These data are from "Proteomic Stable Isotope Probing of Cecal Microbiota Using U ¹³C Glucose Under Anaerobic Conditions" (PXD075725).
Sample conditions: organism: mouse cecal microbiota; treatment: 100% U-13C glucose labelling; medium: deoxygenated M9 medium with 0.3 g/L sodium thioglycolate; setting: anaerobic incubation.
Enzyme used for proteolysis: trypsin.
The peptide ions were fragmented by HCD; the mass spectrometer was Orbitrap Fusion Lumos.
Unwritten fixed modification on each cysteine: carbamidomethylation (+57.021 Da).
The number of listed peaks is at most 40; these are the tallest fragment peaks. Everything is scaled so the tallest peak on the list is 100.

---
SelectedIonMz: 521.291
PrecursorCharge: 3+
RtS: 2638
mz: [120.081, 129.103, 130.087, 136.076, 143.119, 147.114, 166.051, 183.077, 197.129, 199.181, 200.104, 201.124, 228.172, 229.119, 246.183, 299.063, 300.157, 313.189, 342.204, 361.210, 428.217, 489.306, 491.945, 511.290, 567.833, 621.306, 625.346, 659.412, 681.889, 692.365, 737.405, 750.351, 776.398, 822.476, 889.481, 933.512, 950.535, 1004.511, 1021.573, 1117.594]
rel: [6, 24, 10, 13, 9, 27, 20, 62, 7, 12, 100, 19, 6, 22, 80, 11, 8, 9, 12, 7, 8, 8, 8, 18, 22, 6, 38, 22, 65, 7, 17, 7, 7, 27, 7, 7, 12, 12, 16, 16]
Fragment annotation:
  147.114 y1
  246.183 y2
  361.210 y3
  489.306 y4
  659.412 y6
  822.476 y7
  950.535 y8
  1021.573 y9
  511.290 y9(2+)
  567.833 y10(2+)
  625.346 y11(2+)
  681.889 y12(2+)
  200.104 b2
  313.189 b3
  428.217 b4
  129.103 y1-H2O
  130.087 y1-NH3
  228.172 y2-H2O
  933.512 y8-NH3
  737.405 y13-NH3(2+)
  183.077 b2-NH3
  201.124 internal ID-CO
  229.119 internal ID
  300.157 internal DLA
  342.204 internal IDL
  136.076 Y immonium
Proposed peptide: AQIDLAQYGIKDVK
Match probability: 0.99
Modified residues: none
Calculated monoisotopic mass: 1560.8512 Da
Explained intensity: 83%
Backbone bonds with an ion: 11 of 13
Neutral mass: 1560.851 Da
Residues whose order the peaks leave open: A1-Q2, G9-I10